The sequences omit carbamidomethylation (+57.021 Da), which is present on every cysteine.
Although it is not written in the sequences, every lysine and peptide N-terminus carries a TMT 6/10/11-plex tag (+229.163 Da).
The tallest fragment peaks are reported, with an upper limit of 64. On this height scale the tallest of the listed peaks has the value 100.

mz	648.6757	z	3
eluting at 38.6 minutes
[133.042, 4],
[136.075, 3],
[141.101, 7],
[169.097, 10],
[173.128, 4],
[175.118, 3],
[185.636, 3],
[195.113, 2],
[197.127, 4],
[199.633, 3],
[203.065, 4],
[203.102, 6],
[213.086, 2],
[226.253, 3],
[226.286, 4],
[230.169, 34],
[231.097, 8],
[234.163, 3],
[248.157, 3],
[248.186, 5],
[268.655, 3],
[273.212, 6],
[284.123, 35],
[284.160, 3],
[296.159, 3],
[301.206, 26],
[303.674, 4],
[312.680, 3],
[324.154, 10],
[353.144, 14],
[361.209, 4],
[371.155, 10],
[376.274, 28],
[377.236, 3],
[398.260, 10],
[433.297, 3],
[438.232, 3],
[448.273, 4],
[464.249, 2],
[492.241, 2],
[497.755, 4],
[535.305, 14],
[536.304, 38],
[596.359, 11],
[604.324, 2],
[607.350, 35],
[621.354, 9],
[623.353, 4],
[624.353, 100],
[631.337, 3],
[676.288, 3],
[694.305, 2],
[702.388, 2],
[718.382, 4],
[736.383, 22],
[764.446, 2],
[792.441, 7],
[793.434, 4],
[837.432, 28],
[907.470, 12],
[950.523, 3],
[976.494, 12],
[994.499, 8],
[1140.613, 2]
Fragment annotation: [(376.274, "y1 +K"), (536.304, "y2 +C"), (268.655, "y2^2"), (736.383, "y4 +EA"), (837.432, "y5 +T"), (950.523, "y6 +L"), (301.206, "b1 +A"), (398.260, "b2 +P"), (624.353, "b4 +PE"), (792.441, "b6 +PA"), (907.470, "b7 +D"), (994.499, "b8 +S"), (976.494, "b8-18"), (273.212, "a1"), (596.359, "a4"), (764.446, "a6"), (141.101, "internal-PA-28"), (169.097, "internal-PA"), (195.113, "internal-PP"), (203.065, "internal-DS"), (203.102, "internal-TE-28"), (213.086, "internal-TE-18"), (231.097, "internal-TE"), (284.123, "internal-PAD"), (324.154, "internal-PPE"), (371.155, "internal-PADS"), (492.241, "internal-PPEPA"), (133.042, "Imm-C(cam)"), (230.169, "tag ion")]
Candidate: APPEPADSLTEACK (0.99)
Elemental formula: C78[13C]8H140N18[15N]2O28S; Precursor mass error: -1.2 ppm; Share of listed intensity explained: 72%; Cleavages seen: 10 of 13; Species: Homo sapiens

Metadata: The analysed material came from Homo sapiens. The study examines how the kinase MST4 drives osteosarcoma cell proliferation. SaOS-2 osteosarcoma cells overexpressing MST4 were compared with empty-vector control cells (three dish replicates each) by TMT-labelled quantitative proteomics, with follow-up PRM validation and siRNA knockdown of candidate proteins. Recorded for this sample: strain: SaOS-2; material: osteosarcoma cells; tmt mix: MST4 overexpression and empty vector control, three replicates each. Digestion enzyme: trypsin. Which instrument and fragmentation? Orbitrap Fusion and HCD.